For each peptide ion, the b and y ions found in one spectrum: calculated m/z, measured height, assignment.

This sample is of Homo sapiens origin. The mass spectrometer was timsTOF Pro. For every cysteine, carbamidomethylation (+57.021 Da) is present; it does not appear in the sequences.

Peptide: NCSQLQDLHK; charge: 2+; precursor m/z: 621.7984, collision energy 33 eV
490.171 100 b(4)
512.283 78 y(4)
640.341 71 y(5)
881.484 53 y(7)
968.516 45 y(8)
1096.484 20 b(9)
1128.547 56 y(9)

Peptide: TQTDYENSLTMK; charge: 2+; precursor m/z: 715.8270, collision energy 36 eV
230.114 61 b(2)
278.153 44 y(2)
379.201 21 y(3)
446.188 47 b(4)
492.285 23 y(4)
579.317 39 y(5)
609.251 28 b(5)
693.360 20 y(6)
738.294 11 b(6)
822.403 100 y(7)
985.466 37 y(8)
1100.493 65 y(9)
1201.541 45 y(10)
1284.541 27 b(11)

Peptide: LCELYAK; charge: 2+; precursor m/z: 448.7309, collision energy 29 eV
274.122 30 b(2)
381.213 18 y(3)
403.165 56 b(3)
494.297 26 y(4)
623.340 54 y(5)
783.371 100 y(6)

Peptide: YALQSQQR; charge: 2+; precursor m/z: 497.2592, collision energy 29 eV
235.108 17 b(2)
303.178 16 y(2)
348.192 5 b(3)
431.236 13 y(3)
476.250 9 b(4)
518.268 85 y(4)
563.282 9 b(5)
646.327 100 y(5)
691.341 7 b(6)
759.411 55 y(6)
819.400 11 b(7)
830.448 71 y(7)

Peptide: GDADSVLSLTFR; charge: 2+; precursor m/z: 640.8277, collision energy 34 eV
244.093 12 b(3)
359.120 20 b(4)
423.235 10 y(3)
446.152 16 b(5)
536.319 14 y(4)
545.220 25 b(6)
623.351 49 y(5)
658.304 11 b(7)
736.435 100 y(6)
835.504 63 y(7)
922.536 16 y(8)
1037.563 13 y(9)

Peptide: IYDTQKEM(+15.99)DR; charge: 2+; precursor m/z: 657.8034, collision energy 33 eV
392.182 31 b(3)
566.224 60 y(4)
621.288 49 b(5)
694.319 100 y(5)
822.377 28 y(6)
878.425 58 b(7)
923.425 72 y(7)
1025.461 8 b(8)
1038.452 43 y(8)
1201.515 32 y(9)

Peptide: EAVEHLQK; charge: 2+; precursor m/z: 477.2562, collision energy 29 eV
201.087 38 b(2)
275.171 65 y(2)
388.255 37 y(3)
429.198 56 b(4)
525.314 100 y(4)
566.257 40 b(5)
654.357 82 y(5)
679.341 38 b(6)
753.425 24 y(6)
807.400 29 b(7)
824.462 100 y(7)

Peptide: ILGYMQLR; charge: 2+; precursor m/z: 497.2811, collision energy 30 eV
416.262 21 y(3)
447.260 4 b(4)
547.302 15 y(4)
710.365 37 y(5)
767.387 100 y(6)
880.471 49 y(7)